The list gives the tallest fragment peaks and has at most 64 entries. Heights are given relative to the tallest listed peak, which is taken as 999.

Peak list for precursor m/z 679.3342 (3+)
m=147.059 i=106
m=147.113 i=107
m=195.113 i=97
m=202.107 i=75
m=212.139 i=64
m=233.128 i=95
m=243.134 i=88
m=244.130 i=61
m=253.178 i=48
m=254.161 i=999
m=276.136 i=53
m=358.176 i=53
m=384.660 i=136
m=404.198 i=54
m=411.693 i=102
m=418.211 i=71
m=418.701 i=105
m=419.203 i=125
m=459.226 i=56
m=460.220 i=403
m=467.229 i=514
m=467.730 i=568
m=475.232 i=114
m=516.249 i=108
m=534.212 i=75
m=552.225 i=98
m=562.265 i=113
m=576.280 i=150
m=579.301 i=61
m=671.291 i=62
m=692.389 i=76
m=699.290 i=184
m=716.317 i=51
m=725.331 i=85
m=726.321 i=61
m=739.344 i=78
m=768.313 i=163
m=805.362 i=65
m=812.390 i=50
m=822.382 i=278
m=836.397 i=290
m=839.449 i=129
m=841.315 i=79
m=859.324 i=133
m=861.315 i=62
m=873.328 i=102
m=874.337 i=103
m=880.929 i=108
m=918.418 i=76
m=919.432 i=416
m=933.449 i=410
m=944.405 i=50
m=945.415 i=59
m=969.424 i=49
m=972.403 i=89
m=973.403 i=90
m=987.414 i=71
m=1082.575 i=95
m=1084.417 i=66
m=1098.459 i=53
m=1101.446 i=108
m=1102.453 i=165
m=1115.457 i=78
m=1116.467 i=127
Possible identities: {"M[+15.9949]KSSEDFIDKFLTETTK": 0.90}
Modified residues: oxidation on M1
Error: -0.6 ppm
Matched intensity: 9%
Bonds covered: 6 of 16
Source protein: ATP synthase subunit b, chloroplastic (atpG, D1J794)
Organism: Ectocarpus siliculosus
Order not shown by the fragments: M1-K2, S3-I8, D9-K10, T13-T16
Peak labels: 147.113 -> y1; 212.139 -> b2-CH4SO; 276.136 -> b2; 562.265 -> y5-NH3; 579.301 -> y5; 692.389 -> y6; 839.449 -> y7; 880.929 -> y15^2; 1082.575 -> y9

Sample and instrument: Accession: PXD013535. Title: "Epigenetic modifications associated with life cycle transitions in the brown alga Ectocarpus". The sample derives from Ectocarpus siliculosus. Conditions of this sample: strain: Ec32; material: histones from isolated nuclei; extract: acid-extracted histones, SDS-PAGE gel band, protease digest. The digestion used trypsin. Setup: Q Exactive HF-X, HCD.